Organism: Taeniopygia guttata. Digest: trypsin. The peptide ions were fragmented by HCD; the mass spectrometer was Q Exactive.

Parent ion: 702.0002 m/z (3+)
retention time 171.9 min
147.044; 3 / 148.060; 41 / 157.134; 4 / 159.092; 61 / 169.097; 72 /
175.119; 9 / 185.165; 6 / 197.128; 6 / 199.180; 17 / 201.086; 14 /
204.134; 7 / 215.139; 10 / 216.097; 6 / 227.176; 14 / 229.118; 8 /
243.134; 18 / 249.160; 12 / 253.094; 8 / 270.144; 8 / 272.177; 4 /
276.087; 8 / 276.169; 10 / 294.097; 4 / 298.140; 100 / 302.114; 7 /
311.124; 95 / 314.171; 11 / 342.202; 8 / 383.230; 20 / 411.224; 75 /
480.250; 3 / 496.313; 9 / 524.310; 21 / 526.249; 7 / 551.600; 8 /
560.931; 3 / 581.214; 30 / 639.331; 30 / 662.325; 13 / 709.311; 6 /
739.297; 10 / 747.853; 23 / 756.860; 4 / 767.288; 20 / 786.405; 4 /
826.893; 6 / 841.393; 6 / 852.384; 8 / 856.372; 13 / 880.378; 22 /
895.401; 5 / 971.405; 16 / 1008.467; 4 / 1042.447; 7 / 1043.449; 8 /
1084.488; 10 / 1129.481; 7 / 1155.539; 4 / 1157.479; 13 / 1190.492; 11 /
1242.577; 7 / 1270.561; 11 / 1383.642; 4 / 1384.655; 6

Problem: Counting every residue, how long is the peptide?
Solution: Its length is 17 residues.

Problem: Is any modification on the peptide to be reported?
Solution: Yes, the peptide bears carbamidomethylation on C10.

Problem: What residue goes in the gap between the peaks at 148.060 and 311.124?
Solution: The observed gap, 163.064, agrees with the residue mass of tyrosine (Y), 163.063.

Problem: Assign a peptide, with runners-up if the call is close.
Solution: PAELIDFKPC[Carbamidomethyl]AHDWIYE
Match probability: 99%

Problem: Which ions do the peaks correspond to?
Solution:
y1 148.060
immonium W 159.092
b2 169.097
int. LI-CO 199.180
int. AE 201.086
int. EL-CO 215.139
int. LI 227.176
int. ID 229.118
int. EL 243.134
int. HD 253.094
a3 270.144
int. FK 276.169
b3 298.140
int. DW 302.114
y2 311.124
int. AEL 314.171
int. LID 342.202
a4 383.230
b4 411.224
a5 496.313
b5 524.310
int. PC[Carbamidomethyl]AHD 581.214
b6 639.331
b13++ 747.853
int. PC[Carbamidomethyl]AHDW 767.288
b7 786.405
y9 1190.492

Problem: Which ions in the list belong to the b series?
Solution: b2, b3, b4, b5, b6, b7 and b13.

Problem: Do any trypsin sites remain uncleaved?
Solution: It has none.

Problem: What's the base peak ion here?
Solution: The signal at m/z 298.140 is annotated b3: the first 3 residues (PAE), charge 1+.

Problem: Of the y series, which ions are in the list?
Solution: y1, y2 and y9.